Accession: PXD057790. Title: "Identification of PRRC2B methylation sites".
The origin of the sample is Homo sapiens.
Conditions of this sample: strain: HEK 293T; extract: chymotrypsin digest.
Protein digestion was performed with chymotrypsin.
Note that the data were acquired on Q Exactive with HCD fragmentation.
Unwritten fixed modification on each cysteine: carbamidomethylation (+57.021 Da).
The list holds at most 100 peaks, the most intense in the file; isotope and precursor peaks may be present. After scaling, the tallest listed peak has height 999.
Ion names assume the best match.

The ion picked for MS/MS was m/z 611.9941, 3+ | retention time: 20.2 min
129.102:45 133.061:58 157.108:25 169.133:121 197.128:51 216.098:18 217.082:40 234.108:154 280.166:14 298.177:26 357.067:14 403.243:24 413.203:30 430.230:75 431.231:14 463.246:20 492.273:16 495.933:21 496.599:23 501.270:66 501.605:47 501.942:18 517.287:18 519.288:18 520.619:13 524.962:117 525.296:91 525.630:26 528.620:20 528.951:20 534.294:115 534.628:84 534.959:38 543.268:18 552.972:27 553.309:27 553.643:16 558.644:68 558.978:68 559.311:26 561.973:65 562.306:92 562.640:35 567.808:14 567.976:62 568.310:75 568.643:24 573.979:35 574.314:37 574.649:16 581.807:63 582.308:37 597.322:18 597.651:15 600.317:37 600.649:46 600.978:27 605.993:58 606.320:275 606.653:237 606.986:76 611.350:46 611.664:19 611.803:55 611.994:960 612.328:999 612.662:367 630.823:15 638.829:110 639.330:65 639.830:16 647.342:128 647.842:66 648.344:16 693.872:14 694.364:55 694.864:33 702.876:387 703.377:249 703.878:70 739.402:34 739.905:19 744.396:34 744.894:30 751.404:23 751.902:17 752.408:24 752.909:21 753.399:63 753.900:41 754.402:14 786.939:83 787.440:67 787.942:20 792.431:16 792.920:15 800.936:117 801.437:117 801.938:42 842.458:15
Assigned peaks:
133.061  y1 +N
234.108  y2 +T
430.230  y4 +PV
403.243  b6(2+)
517.287  b8(2+) +NN
581.807  b9(2+) +E
638.829  b10(2+) +N
702.876  b11(2+) +K
751.404  b12(2+) +P
800.936  b13(2+) +V
216.098  y2-H2O
217.082  y2-NH3
413.203  y4-NH3
693.872  b11-H2O(2+)
694.364  b11-NH3(2+)
792.431  b13-NH3(2+)
842.458  b14-H2O(2+)
605.993  precursor-H2O(3+)
606.320  precursor-NH3(3+)
611.994  precursor(3+)
169.133  int. PV-CO
197.128  int. PV
280.166  int. PVT-H2O
298.177  int. PVT
431.231  y4+i
582.308  b9(2+)+i
606.653  precursor-NH3(3+)+i
606.986  precursor-NH3(3+)+2i
612.328  precursor(3+)+i
612.662  precursor(3+)+2i
639.330  b10(2+)+i
639.830  b10(2+)+2i
694.864  b11-NH3(2+)+i
703.377  b11(2+)+i
703.878  b11(2+)+2i
751.902  b12(2+)+i
752.408  b12(2+)+2i
752.909  b12(2+)+3i
801.437  b13(2+)+i
801.938  b13(2+)+2i
Suggested sequence: RHIRLENNENKPVTN
Est. probability: 99%
Chemical formula: C76H128N28O25 | Calculated monoisotopic mass: 1832.9605 Da | Mass error: -0.0 ppm | Intensity explained: 68% | Bond coverage: 8 of 14 | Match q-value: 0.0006 | Neutral mass: 1832.960 Da | Residues the ladder does not order: R1-E6